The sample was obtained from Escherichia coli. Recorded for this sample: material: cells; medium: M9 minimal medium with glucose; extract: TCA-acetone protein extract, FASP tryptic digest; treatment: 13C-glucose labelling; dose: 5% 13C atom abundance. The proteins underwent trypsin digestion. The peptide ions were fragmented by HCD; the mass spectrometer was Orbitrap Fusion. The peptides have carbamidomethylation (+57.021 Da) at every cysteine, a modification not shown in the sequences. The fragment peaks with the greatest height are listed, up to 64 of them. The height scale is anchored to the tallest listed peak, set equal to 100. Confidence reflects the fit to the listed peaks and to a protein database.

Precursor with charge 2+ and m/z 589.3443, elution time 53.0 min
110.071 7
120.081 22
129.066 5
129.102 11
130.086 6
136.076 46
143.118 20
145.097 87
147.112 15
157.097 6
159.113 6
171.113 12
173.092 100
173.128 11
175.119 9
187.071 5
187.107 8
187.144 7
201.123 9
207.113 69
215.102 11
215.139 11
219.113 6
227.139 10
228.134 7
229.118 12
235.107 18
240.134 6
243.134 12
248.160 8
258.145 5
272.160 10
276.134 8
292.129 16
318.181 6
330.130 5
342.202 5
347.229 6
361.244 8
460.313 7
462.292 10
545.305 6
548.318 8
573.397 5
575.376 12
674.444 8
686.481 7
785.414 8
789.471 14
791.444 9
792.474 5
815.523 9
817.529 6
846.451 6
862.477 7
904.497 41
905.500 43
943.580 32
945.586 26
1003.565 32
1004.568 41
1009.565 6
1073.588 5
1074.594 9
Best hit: AYGAELILVTK
Probability correct: 0.99
Mods: none; Molecular formula: C55H92N12O16; Calculated mass: 1176.6754 Da; Error: -1.2 ppm; Intensity explained: 26%; Bonds covered: 9 of 10; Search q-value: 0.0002; Source protein: Cysteine synthase B (cysM, P16703); Position in protein: 105-115; Measured neutral mass: 1176.674 Da; Order not shown by the fragments: A1-Y2
Peak annotations: 129.102 y1-H2O; 130.086 y1-NH3; 136.076 immonium Y; 147.112 y1; 207.113 a2; 235.107 b2; 248.160 y2; 292.129 b3; 347.229 y3; 460.313 y4; 573.397 y5; 686.481 y6; 815.523 y7; 943.580 y9